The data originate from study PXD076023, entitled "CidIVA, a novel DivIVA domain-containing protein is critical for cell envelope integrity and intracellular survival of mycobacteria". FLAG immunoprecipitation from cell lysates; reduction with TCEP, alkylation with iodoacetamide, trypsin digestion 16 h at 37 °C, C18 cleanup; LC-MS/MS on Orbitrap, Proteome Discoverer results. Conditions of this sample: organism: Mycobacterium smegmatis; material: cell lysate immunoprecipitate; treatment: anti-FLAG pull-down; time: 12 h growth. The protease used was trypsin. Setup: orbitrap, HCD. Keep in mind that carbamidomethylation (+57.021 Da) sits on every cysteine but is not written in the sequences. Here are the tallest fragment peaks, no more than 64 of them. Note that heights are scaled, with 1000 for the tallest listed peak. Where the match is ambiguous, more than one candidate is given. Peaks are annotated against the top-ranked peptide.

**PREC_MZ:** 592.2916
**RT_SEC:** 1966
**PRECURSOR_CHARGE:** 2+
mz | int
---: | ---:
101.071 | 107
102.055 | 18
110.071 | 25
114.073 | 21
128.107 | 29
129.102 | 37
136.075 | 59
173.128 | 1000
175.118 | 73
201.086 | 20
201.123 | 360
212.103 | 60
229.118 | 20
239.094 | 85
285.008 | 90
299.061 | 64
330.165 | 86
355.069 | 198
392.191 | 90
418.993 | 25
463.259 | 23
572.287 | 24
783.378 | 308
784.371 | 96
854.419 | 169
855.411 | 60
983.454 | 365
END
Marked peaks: 175.118 (y1 +R); 783.378 (y6); 392.191 (y6²⁺); 854.419 (y7 +A); 983.454 (y8 +E); 201.123 (b2 +TV); 330.165 (b3 +E); 173.128 (a2); 201.086 (int(EA)); 212.103 (int(PN)); 229.118 (int(VE)); 102.055 (imm(E)); 136.075 (imm(Y))
Hits: {"TVEAPNYYAR": "99%"}
Modified residues: none
Elemental formula: C53H78N14O17
Matched intensity: 75%
Cleavages seen: 4 of 9